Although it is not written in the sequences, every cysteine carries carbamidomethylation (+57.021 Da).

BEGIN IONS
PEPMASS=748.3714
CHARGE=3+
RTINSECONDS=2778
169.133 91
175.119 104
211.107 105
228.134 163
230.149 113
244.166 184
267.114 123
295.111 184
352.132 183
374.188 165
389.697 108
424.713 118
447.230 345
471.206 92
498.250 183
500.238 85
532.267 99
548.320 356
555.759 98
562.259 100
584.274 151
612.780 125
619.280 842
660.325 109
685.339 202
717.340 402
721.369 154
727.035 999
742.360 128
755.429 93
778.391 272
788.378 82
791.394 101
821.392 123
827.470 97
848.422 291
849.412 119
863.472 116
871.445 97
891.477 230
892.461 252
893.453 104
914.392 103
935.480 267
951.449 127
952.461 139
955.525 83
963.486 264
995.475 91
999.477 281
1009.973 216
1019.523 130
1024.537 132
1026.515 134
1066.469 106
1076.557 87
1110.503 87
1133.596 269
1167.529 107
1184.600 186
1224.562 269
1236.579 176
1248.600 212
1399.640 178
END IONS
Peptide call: VIRDFM[Oxidation]IQGGDFTKGDGTGGR
Match confidence: 90%
PTMs: oxidation on M6 | Elemental formula: C95H151N29O32S | Monoisotopic mass: 2242.0801 Da | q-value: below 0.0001 | Source protein: Peptidyl-prolyl cis-trans isomerase (A0A7M7GIP1) | Residues: 84-104 | Observed mass: 2242.092 Da | Residues the ladder does not order: V1-M6, G17-G20
What each peak is:
* 727.035 = precursor-CH4SO+++
* 619.280 = y7
* 447.230 = y5
* 848.422 = y9
* 778.391 = b6
* 1133.596 = b10
* 1224.562 = y13
* 891.477 = b7
* 1248.600 = b11
* 1184.600 = b11-CH4SO
* 498.250 = y10++
* 374.188 = y8++
* 584.274 = y12++
* 1019.523 = b8
* 742.360 = precursor-H2O+++
* 612.780 = y13++
* 424.713 = y9++
* 389.697 = b6++
* 1167.529 = y12
* 175.119 = y1
* 562.259 = y6
* 555.759 = y11++
* 995.475 = y10
* 1110.503 = y11
* 1076.557 = b9

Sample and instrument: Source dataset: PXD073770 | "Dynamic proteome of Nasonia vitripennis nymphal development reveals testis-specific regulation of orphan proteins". The sample was prepared from Nasonia vitripennis. Protease: trypsin. Note that the instrument was Q Exactive HF.